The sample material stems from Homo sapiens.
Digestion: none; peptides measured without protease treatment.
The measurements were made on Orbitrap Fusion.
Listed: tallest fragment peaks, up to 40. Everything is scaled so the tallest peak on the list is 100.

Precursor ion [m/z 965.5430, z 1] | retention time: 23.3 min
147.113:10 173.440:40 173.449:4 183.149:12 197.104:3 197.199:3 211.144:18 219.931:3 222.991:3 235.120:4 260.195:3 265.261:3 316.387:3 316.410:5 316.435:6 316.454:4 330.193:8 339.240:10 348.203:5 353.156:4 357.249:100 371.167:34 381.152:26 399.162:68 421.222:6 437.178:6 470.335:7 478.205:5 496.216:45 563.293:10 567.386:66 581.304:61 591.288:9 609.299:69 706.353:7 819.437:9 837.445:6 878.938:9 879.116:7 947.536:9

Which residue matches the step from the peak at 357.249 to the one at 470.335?
Difference 113.086, in line with leucine or isoleucine (L/I) (residue mass 113.084).

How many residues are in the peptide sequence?
Length: 9 residues.

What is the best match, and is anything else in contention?
SSSHPLPLK
Confidence: 0.99

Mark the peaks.
y3 357.249 | b6 609.299 | b4 399.162 | y5 567.386 | a6 581.304 | b5 496.216 | a4 371.167 | b4-18 381.152 | int PL 211.144 | int PL-28 183.149 | y3-18 339.240 | y1 147.113 | b8 819.437 | b6-18 591.288 | precursor-18 947.536 | y4 470.335 | b7 706.353 | b5-18 478.205 | int HPL 348.203 | int HP 235.120 | y2 260.195

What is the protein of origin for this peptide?
Ubiquitin carboxyl-terminal hydrolase 38 (USP38, Q8NB14), residues 10 to 18.

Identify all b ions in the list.
b4, b5, b6, b7 and b8.